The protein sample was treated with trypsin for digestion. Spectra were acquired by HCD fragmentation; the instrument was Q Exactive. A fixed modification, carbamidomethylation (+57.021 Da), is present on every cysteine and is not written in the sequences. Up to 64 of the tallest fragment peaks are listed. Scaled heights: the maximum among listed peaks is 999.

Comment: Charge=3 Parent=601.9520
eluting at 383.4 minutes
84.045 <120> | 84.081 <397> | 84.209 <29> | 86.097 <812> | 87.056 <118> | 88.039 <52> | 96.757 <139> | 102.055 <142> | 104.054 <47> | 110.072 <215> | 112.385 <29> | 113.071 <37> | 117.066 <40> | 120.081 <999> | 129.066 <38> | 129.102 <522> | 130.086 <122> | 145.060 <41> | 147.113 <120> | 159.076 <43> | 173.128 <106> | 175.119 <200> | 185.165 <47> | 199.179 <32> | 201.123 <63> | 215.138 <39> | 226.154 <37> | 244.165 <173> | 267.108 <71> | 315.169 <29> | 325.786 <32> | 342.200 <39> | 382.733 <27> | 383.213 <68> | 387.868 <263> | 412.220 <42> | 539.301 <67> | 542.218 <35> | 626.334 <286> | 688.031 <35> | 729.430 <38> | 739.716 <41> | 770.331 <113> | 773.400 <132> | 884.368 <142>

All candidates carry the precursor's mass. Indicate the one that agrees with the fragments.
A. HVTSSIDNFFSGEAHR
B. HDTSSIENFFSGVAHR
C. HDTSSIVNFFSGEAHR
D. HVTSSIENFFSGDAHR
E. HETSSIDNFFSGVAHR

Option E. Matching the b and y ions to the spectrum gives 2 for A, 7 for B, 2 for C, 2 for D and 9 for E.

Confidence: 99%
Fragment matches: 84.045 E-H2O immonium, 86.097 L/I immonium, 87.056 N immonium, 88.039 D immonium, 102.055 E immonium, 110.072 H immonium, 117.066 internal SG-CO, 120.081 F immonium, 145.060 internal SG, 173.128 internal SI-CO, 175.119 y1+, 201.123 internal SI, 267.108 b2+, 383.213 y3+, 539.301 y5+, 542.218 b5+, 626.334 y6+, 770.331 b7+, 773.400 y7+, 884.368 b8+